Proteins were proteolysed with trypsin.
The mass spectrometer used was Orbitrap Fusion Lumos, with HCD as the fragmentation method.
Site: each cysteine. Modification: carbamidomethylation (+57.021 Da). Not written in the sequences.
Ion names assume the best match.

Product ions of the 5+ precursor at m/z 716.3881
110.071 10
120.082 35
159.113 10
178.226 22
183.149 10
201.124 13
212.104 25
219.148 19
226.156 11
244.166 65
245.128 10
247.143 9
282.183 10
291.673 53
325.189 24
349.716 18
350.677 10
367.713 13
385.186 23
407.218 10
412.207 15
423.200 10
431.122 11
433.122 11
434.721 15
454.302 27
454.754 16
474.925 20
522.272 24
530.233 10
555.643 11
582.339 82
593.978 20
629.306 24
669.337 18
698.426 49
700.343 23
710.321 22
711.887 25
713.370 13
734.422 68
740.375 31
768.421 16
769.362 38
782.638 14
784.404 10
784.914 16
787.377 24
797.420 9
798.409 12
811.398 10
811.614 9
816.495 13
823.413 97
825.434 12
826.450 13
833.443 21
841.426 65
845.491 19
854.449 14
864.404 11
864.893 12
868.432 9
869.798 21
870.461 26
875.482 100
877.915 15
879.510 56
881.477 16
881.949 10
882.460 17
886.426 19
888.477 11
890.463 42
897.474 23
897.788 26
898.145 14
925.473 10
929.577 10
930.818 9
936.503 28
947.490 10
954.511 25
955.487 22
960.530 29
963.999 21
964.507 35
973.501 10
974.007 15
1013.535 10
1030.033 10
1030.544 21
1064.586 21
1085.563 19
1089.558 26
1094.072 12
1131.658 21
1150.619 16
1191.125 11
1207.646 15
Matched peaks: 244.166 [y2 +PK] | 454.302 [y4 +PL] | 698.426 [y6 +PF] | 349.716 [y6^2] | 845.491 [y7 +F] | 960.530 [y8 +D] | 1089.558 [y9 +E] | 784.404 [y13^2] | 973.501 [y16^2 +HLQ] | 1030.033 [y17^2 +L] | 1094.072 [y18^2 +Q] | 1150.619 [y19^2 +L] | 875.482 [y22^3 +PNL] | 423.200 [b4] | 212.104 [b4^2] | 522.272 [b5 +V] | 669.337 [b6 +F] | 740.375 [b7 +A] | 841.426 [b8 +T] | 954.511 [b9 +L] | 226.156 [y2-H2O] | 964.507 [y16-H2O^2] | 1085.563 [y18-NH3^2] | 823.413 [b8-H2O] | 412.207 [b8-H2O^2] | 936.503 [b9-H2O] | 201.124 [a2] | 325.189 [int. LPN] | 110.071 [Imm-H] | 120.082 [Imm-F] | 974.007 [y16^2 isotope] | 1030.544 [y17^2 isotope]
Peptide matches: {"IDHGVFATLPNLLQLHLQHNNLEDFPFPLPK": "99%"}
Modified residues: none; Explained intensity: 42%; Precursor neutral mass: 3576.904 Da; Residues the ladder does not order: I1-G4, P10-L12, H16-Q18, H19-L22, P26-F27, P28-L29, P30-K31